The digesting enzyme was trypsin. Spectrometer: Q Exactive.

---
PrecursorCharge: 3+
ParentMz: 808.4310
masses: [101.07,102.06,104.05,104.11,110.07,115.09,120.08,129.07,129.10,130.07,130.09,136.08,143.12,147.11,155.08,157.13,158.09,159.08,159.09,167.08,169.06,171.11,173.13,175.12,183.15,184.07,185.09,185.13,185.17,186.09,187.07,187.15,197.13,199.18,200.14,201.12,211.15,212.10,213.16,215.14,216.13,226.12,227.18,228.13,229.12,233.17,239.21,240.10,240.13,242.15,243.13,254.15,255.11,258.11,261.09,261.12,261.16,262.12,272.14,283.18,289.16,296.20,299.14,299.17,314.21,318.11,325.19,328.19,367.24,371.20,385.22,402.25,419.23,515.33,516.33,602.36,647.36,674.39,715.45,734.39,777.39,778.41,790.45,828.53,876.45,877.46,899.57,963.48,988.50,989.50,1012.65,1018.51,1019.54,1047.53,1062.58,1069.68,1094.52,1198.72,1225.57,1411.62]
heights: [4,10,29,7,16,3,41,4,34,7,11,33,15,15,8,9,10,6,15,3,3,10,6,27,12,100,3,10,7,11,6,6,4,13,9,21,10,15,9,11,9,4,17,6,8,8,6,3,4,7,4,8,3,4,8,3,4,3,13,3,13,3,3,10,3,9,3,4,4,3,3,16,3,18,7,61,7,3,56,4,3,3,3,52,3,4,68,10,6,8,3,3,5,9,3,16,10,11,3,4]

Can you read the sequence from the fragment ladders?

The neutral mass is 2422.271 Da for the 3+ precursor at m/z 808.4310.

y series, read from the C-terminus, beginning at water plus a proton (19.018):
y1 175.12: +156.10 = R
y2 289.16: +114.04 = N
y3 402.25: +113.09 = L/I
y4 515.33: +113.08 = L/I
y5 602.36: +87.03 = S
y6 715.45: +113.09 = L/I
y7 828.53: +113.08 = L/I
y8 899.57: +71.04 = A
y9 1012.65: +113.08 = L/I
y10 1069.68: +57.03 = G
y11 1198.72: +129.04 = E
Last y ion to MH+: 1224.56 = an unread stretch

Stepping through the b ions from the N-terminus, beginning from a proton (1.007):
b2 216.13: +215.12 = maybe K + S; order not shown
b 647.36: +431.23 = an unread stretch
b 734.39: +87.03 = S
b 876.45: +142.06 = possibly A + A
b 963.48: +87.03 = S
b 1094.52: +131.04 = M
b 1225.57: +131.05 = M
b 1411.62: +186.05 = maybe A + D, or E + G; order not shown

Sequence with mass gaps: <gap 215.12><gap 431.23>S<gap 142.06>SMMEGLALLSLLNR. L stands for leucine or isoleucine, which have the same mass.

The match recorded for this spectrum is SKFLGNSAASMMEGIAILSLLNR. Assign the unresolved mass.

SK accounts for the 215.12 gap (calc. 215.127).
FLGN accounts for the 431.23 gap (calc. 431.217).
AA accounts for the 142.06 gap (calc. 142.074).
The peptide's calculated mass is 2422.271 Da.

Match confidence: 0.99
Peak annotations:
y1	175.12
y2	289.16
y3	402.25
y4	515.33
y5	602.36
y6	715.45
y7	828.53
y8	899.57
y9	1012.65
y10	1069.68
y11	1198.72
b2	216.13
b6	647.36
b7	734.39
b9	876.45
b10	963.48
b11	1094.52
b12	1225.57
b14	1411.62
y1-NH3	158.09
y2-NH3	272.14
y3-NH3	385.22
int. LG-CO	143.12
int. IA-CO	157.13
int. SA	159.08
int. EG-H2O	169.06
int. LG	171.11
int. LS-CO	173.13
int. IA	185.13
int. EG	187.07
int. IL-CO	199.18
int. LN-CO	200.14
int. LS	201.12
int. IL	227.18
int. LN	228.13
int. FL-CO	233.17
int. GIA	242.15
int. ME	261.09
int. FL	261.16
int. ILS-H2O	296.20
int. ILS	314.21
int. MEG	318.11
int. EGIA	371.20
immonium E	102.06
immonium M	104.05
immonium F	120.08